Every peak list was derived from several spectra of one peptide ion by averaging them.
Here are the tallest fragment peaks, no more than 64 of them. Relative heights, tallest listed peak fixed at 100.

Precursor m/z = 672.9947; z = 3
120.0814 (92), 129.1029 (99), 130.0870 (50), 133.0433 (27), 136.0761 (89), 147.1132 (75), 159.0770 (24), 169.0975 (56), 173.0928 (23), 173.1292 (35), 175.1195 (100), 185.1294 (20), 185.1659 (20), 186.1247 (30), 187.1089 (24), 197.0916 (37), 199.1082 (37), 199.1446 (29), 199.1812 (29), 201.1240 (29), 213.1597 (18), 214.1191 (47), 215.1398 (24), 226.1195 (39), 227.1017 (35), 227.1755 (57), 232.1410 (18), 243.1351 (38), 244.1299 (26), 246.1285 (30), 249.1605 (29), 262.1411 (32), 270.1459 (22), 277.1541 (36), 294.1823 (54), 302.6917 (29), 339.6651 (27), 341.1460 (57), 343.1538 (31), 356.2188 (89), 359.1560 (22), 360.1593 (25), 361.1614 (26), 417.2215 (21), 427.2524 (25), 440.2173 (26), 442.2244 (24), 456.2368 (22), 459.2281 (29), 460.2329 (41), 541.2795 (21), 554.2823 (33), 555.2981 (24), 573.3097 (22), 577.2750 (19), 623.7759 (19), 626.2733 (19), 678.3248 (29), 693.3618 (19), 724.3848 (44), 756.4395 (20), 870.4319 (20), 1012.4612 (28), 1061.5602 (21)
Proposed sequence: VNPEN(deam)SIHLTM(ox)AGNEVFK (highly likely)
Chemical formula: C87H137N23O30S
From protein: Beta-ketoacyl-[acyl-carrier-protein] synthase III (fabH, P0A6R0)
Position in protein: 197-214
Organism: Escherichia coli
Assignments:
* 120.0814 = immonium F
* 129.1029 = y_1-H2O
* 130.0870 = y_1-NH3
* 147.1132 = y_1
* 186.1247 = a_2
* 197.0916 = b_2-NH3
* 214.1191 = b_2
* 277.1541 = y_2-NH3
* 294.1823 = y_2
* 341.1460 = internal NPE
* 440.2173 = b_4
* 554.2823 = y_10-H2O^2+
* 693.3618 = y_6
* 1061.5602 = y_10-CH4SO

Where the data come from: The sample material stems from Escherichia coli. Peptides were fragmented with HCD.